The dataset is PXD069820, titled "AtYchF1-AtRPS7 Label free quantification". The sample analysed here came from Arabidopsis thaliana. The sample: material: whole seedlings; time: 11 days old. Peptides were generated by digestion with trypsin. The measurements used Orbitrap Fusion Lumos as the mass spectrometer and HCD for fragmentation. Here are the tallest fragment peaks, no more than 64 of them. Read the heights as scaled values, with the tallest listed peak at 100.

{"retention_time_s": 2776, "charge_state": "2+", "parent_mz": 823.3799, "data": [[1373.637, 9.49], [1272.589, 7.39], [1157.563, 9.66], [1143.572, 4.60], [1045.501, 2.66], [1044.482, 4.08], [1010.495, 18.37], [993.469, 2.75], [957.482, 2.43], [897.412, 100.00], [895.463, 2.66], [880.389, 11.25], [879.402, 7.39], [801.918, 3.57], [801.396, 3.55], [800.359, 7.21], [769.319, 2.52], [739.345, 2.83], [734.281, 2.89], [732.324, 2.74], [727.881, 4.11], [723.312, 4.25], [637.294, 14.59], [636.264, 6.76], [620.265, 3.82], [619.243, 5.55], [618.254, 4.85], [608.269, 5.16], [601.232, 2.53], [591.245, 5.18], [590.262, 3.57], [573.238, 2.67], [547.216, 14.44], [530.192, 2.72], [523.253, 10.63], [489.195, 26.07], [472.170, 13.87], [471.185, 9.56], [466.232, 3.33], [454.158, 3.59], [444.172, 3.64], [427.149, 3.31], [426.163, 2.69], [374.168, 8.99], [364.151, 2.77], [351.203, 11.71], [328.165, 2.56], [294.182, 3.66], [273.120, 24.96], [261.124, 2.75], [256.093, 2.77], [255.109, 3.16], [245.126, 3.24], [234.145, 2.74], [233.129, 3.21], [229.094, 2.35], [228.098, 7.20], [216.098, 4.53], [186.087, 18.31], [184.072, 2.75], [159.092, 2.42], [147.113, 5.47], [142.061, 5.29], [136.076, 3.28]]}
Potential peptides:
1. (cam)-TNTDFLPYNGDGFK 60%
2. none of these 40%
Observed mass: 1644.745 Da
Peak identities: 136.076 is imm. Y | 147.113 is y_1 | 216.098 is internal-NT | 233.129 is internal-PY-CO | 245.126 is a_2 | 255.109 is b_2-H2O | 256.093 is b_2-NH3 | 261.124 is internal-PY | 273.120 is b_2 | 294.182 is y_2 | 351.203 is y_3 | 364.151 is internal-TDF | 374.168 is b_3 | 466.232 is y_4 | 471.185 is b_4-H2O | 472.170 is b_4-NH3 | 489.195 is b_4 | 523.253 is y_5 | 547.216 is internal-PYNGD | 608.269 is a_5 | 618.254 is b_5-H2O | 619.243 is b_5-NH3 | 620.265 is y_6-NH3 | 636.264 is b_5 | 637.294 is y_6 | 732.324 is b_6-NH3 | 800.359 is y_7 | 879.402 is y_8-H2O | 880.389 is y_8-NH3 | 897.412 is y_8 | 993.469 is y_9-NH3 | 1010.495 is y_9 | 1157.563 is y_10 | 1272.589 is y_11 | 1373.637 is y_12